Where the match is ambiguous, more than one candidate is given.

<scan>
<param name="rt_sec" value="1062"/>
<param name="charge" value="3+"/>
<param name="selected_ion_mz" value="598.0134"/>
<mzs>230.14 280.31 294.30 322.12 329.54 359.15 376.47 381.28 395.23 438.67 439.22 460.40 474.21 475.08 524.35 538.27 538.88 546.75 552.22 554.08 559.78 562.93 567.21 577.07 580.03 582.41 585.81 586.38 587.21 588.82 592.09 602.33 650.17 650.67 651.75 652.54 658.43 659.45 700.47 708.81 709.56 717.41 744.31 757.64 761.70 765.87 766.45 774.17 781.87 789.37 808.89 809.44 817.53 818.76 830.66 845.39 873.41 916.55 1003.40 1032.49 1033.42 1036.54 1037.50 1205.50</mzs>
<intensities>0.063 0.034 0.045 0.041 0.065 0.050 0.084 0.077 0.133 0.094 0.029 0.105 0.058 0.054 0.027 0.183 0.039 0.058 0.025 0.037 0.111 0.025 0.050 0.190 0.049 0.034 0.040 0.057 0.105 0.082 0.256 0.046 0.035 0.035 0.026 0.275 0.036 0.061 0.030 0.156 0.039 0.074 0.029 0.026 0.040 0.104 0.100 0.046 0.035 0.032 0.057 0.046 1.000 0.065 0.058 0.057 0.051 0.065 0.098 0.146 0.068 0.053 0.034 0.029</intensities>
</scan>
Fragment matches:
376.47 y3
602.33 y5
717.41 y6
845.39 y7
916.55 y8
1003.40 y9
1205.50 y11
658.43 b2
789.37 b3
395.23 b3++
438.67 b4++
538.27 b6++
652.54 b8++
708.81 b9++
765.87 b10++
809.44 b11++
592.09 precursor-H2O+++
Peptide call: [TMT6plex]-K[TMT6plex]AMSAQDLLNSR
Confidence: high
Alternatives: none found
Calculated mass: 1791.0078 Da
Explained intensity: 33%
Backbone bonds with an ion: 11 of 11
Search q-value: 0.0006
From protein: Methionyl-tRNA formyltransferase (fmt, Q8X8F1)
Location: 293-304
Organism: Escherichia coli
Observed mass: 1791.018 Da

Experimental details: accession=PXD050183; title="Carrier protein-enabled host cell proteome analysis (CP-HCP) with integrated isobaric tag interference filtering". This one is from Escherichia coli. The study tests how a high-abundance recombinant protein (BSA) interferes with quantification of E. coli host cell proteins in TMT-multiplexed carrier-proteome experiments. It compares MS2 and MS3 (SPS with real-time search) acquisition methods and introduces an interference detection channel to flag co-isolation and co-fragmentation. Protease used: trypsin. Fragmentation: CID; instrument: Orbitrap Fusion. Expect fragment mass errors of up to 0.5 m/z.